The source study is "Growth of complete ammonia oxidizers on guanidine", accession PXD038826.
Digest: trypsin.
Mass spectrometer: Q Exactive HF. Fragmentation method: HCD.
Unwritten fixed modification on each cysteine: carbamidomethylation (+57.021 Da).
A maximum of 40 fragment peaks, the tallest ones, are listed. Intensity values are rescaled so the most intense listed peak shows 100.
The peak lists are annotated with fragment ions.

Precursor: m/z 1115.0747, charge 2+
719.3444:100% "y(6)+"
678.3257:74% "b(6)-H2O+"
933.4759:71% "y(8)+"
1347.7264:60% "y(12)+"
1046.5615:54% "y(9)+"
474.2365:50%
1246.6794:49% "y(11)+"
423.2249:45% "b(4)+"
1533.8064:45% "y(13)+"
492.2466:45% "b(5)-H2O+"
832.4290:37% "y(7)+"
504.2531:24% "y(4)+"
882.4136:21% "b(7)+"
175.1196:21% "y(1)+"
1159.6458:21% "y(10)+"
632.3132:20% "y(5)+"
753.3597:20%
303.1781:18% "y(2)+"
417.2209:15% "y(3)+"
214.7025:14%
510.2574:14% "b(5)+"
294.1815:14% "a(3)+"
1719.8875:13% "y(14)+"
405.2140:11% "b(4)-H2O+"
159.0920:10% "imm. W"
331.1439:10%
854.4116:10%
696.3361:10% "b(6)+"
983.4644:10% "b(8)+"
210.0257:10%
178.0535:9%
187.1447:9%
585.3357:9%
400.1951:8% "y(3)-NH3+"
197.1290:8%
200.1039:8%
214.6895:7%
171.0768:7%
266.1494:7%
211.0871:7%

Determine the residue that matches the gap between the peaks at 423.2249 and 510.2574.
gap=87.0325; residue=serine (S); residue mass=87.0320

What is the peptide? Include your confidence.
1. (pyro)-QPITSWWTSLLTLSQSNQR (secure, 99%)

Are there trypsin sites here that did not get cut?
None present.

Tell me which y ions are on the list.
y1, y2, y3, y4, y5, y6, y7, y8, y9, y10, y11, y12, y13 and y14.

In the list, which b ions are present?
b4, b5, b6, b7 and b8.